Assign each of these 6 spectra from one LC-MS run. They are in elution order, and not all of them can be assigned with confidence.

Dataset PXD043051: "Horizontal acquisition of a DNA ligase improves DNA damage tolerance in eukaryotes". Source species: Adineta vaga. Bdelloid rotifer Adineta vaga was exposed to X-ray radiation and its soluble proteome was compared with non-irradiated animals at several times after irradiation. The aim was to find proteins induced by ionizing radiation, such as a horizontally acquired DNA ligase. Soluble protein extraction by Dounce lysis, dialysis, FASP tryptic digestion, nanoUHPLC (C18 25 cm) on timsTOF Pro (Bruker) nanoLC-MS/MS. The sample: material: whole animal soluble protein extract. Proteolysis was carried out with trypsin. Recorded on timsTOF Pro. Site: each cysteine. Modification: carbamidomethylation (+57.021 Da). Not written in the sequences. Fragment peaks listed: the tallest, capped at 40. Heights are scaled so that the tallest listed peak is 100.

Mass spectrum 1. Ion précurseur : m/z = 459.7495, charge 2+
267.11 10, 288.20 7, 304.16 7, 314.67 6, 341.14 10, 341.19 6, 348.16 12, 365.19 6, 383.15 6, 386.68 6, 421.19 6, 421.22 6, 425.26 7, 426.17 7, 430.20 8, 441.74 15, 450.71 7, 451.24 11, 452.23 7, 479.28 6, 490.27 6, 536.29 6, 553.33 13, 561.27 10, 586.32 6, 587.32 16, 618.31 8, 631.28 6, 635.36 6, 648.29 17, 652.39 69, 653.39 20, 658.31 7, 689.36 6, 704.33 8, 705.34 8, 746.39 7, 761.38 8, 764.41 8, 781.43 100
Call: HEVQHLR
Est. probability: 99%
Also possible: none
Peak assignments: 781.43 (y6), 652.39 (y5), 553.33 (y4), 348.16 (b3-H2O), 451.24 (parent-NH3 2+), 267.11 (b2), 764.41 (y6-NH3), 288.20 (y2), 425.26 (y3), 536.29 (y4-NH3), 365.19 (int(VQH)), 635.36 (y5-NH3)

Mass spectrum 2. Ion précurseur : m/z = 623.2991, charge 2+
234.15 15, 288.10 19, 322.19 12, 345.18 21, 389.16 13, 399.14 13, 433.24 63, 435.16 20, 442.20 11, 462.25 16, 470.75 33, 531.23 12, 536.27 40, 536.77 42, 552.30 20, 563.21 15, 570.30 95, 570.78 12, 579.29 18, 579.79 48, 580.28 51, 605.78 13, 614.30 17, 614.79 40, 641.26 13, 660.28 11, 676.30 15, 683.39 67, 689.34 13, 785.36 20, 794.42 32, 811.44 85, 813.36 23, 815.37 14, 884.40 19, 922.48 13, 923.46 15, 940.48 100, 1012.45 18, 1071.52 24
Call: SSMEQLHAQSK
Est. probability: 99%
Also possible: none
Peak assignments: 940.48 (y8), 570.30 (y5), 811.44 (y7), 683.39 (y6), 433.24 (y4), 579.79 (y10 2+), 536.77 (y9 2+ 13C), 536.27 (y9 2+), 614.79 (parent-NH3 2+), 470.75 (y8 2+), 794.42 (y7-NH3), 1071.52 (y9), 813.36 (b7), 345.18 (y3-NH3), 435.16 (b4), 785.36 (a7), 552.30 (y5-H2O), 288.10 (b3-H2O), 884.40 (b8), 1012.45 (b9), 614.30 (parent-H2O 2+), 234.15 (y2), 923.46 (y8-NH3), 563.21 (b5), 676.30 (b6), 922.48 (y8-H2O), 570.78 (y10-H2O 2+), 322.19 (int(LHA))

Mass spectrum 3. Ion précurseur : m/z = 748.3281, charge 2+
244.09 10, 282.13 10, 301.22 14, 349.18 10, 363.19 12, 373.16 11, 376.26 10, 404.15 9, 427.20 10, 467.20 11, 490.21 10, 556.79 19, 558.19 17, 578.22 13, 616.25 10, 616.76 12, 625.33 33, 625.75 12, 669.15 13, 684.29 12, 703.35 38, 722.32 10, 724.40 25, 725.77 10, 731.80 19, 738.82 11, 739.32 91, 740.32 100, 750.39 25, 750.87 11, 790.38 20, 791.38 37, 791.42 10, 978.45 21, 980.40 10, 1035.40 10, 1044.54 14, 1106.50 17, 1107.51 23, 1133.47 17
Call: QTCQGMSYLHDR
Est. probability: 99%
Also possible: none
Peak assignments: 739.32 (parent-H2O 2+), 703.35 (y5), 1107.51 (y9 13C), 978.45 (y8), 790.38 (y6), 558.19 (b5-NH3), 1106.50 (y9), 684.29 (y11 2+), 427.20 (y3)

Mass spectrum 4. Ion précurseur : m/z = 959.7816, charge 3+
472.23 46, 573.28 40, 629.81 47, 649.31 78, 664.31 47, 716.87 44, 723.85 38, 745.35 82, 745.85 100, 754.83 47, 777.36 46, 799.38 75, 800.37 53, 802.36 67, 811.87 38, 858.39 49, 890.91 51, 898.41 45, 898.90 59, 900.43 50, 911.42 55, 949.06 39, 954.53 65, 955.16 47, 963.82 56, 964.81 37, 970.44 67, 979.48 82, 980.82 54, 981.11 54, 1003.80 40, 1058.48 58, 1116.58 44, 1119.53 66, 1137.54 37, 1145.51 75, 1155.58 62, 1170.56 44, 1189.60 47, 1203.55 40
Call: NSVCHTATVIANGYMLSGTTSDQFFR
Est. probability: 60%
Also possible: none
Peak assignments: 799.38 (y6), 1145.51 (y10), 970.44 (b9), 1058.48 (y9), 900.43 (y7), 858.39 (b16-NH3 2+), 629.81 (y11 2+), 1137.54 (b11-NH3)

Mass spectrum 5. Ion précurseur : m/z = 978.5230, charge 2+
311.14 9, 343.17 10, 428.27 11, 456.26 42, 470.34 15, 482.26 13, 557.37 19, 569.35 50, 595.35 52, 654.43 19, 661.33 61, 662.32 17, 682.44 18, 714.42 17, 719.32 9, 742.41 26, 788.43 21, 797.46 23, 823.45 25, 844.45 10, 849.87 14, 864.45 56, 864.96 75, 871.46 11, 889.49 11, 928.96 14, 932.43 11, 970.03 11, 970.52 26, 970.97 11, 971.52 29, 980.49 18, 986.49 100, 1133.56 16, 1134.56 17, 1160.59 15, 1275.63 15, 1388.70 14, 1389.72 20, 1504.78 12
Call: VEPVGLDLFPIDPYEPR
Est. probability: 90%
Also possible: none
Peak assignments: 986.49 (y8), 864.96 (y15 2+ 13C), 661.33 (y5), 864.45 (y15 2+), 595.35 (b6), 971.52 (b9 13C), 970.52 (b9), 823.45 (b8), 1134.56 (y9 13C), 1133.56 (y9), 928.96 (y16 2+), 482.26 (b5)
Further peaks fit a co-eluting peptide: LGVWILDGDVTCASPLLK/2 at m/z 979.03, with 557.37 (y5), 788.43 (y7), 797.46 (b7), 1160.59 (y11), 1275.63 (y12), 1388.70 (y13)

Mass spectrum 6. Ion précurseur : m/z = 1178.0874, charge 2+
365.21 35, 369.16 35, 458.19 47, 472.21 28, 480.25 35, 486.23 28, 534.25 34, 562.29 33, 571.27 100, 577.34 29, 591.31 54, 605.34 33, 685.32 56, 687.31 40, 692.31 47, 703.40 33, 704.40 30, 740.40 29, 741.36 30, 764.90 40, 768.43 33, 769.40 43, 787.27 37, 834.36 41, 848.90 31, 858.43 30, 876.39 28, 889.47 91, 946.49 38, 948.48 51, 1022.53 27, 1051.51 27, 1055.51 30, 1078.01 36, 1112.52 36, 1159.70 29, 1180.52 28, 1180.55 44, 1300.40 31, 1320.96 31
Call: LDDGAVNPWDAAQIWIESINK
Est. probability: 90%
Also possible: none
Peak assignments: 571.27 (b6), 889.47 (y7), 685.32 (b7), 1112.52 (y20-H2O 2+), 703.40 (y6), 1055.51 (y19-NH3 2+), 472.21 (b5)